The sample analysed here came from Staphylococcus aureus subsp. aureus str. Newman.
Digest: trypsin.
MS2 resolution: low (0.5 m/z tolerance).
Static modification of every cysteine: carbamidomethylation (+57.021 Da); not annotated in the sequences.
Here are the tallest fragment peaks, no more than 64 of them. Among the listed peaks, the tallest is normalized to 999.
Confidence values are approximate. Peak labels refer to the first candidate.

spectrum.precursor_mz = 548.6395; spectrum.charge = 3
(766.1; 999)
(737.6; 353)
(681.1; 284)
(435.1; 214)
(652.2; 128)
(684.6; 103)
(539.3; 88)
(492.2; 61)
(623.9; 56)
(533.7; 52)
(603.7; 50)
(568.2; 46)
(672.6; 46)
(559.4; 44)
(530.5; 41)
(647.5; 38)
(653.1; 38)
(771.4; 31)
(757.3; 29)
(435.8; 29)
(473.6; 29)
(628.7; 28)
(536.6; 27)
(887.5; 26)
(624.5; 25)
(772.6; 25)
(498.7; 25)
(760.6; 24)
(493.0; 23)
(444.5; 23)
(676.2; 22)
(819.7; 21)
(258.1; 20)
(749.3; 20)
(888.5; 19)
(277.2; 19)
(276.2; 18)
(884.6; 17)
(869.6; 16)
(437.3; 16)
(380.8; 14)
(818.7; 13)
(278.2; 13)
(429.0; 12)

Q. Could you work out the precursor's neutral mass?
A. 1642.897 Da, from (m/z − 1.00728) × 3.

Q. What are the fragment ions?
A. 258.1 = y2-H2O | 559.4 = y10(2+) | 623.9 = y11(2+) | 647.5 = y6 | 681.1 = y12(2+) | 684.6 = b13(2+) | 737.6 = y13(2+) | 760.6 = y7 | 766.1 = y14(2+) | 771.4 = b7

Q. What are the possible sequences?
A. IGLNEMILLGKGEEK - confident, 99%

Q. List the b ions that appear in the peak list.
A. b7 and b13.

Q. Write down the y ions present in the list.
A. y6, y7, y10, y11, y12, y13 and y14.